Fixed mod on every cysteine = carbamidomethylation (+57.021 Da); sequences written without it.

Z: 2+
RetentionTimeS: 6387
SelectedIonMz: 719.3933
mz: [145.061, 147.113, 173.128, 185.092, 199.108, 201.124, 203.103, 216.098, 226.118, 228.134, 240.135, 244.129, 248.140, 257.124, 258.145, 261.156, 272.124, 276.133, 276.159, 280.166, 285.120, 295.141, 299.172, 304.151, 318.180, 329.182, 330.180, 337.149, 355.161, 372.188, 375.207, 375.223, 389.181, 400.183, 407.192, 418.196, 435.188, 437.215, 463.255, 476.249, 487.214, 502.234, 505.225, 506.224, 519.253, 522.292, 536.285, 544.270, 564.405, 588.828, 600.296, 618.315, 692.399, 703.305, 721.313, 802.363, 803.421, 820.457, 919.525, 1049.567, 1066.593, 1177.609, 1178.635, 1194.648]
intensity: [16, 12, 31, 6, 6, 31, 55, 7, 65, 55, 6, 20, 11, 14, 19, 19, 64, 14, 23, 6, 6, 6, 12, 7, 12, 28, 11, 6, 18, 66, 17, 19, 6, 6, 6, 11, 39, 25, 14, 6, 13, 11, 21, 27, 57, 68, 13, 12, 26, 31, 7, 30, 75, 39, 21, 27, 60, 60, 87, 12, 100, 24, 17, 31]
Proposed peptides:
- (carb)-TVQFVQGIFVEK (99%)
Error: +3.9 ppm
Intensity explained: 57%
Bonds covered: 10 of 11
Neutral mass: 1436.772 Da
Ion assignments:
- b1, 145.061
- y1, 147.113
- b2-H2O, 226.118
- internal VQ, 228.134
- b2, 244.129
- internal QF-CO, 248.140
- y2-H2O, 258.145
- internal QF, 276.133
- y2, 276.159
- internal QGI, 299.172
- internal GIF, 318.180
- b3-NH3, 355.161
- b3, 372.188
- y3, 375.223
- b4-NH3, 502.234
- b4, 519.253
- y4, 522.292
- y10-H2O++, 588.828
- y6, 692.399
- y7-NH3, 803.421
- y7, 820.457
- y8, 919.525
- y9-NH3, 1049.567
- y9, 1066.593
- y10, 1194.648

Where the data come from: Material from Homo sapiens was analysed. Sample details: strain: NB4; material: cells; medium: RPMI-1640; method: label-free nanoLC-MS/MS, Q Exactive, Top10 HCD. Precursors were fragmented using HCD.